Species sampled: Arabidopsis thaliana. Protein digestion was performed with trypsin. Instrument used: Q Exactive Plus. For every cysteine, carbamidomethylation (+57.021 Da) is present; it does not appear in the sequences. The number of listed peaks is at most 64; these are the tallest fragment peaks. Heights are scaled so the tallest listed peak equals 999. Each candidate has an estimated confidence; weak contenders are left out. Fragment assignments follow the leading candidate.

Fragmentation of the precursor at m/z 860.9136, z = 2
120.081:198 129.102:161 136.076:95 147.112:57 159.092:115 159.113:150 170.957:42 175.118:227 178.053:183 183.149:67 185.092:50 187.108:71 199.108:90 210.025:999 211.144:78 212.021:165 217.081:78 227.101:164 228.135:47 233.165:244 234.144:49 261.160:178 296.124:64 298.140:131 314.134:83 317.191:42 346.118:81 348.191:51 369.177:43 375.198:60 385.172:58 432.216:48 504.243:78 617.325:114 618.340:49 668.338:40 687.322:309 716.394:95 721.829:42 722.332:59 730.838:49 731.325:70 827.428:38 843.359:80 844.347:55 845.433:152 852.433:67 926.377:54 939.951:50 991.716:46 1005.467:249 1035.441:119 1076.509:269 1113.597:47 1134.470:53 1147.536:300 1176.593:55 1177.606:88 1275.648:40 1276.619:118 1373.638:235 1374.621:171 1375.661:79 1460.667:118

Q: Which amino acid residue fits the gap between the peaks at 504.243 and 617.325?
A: The spacing of 113.082 matches leucine or isoleucine (L/I), whose residue mass is 113.084.

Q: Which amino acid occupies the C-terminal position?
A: The residue is arginine (R).

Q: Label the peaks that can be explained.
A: immonium F at 120.08, y1 at 175.12, int(SP) at 185.09, int(PE-CO) at 199.11, int(PE) at 227.10, a2 at 233.17, b2 at 261.16, int(SPE-H2O) at 296.12, int(PEA) at 298.14, int(SPE) at 314.13, b3 at 348.19, int(PEAA) at 369.18, y3 at 375.20, int(SPEA) at 385.17, y4 at 504.24, y5 at 617.33, y12(2+) at 687.32, y6 at 716.39, y13-H2O(2+) at 721.83, y13-H2O(2+) isotope at 722.33, y13(2+) at 730.84, y7-H2O at 827.43, y7 at 845.43, y8 at 1005.47, y9 at 1076.51, y10 at 1147.54, y12 at 1373.64, y13 at 1460.67

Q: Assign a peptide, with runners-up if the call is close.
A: LFSPEAACEVIEAER 0.99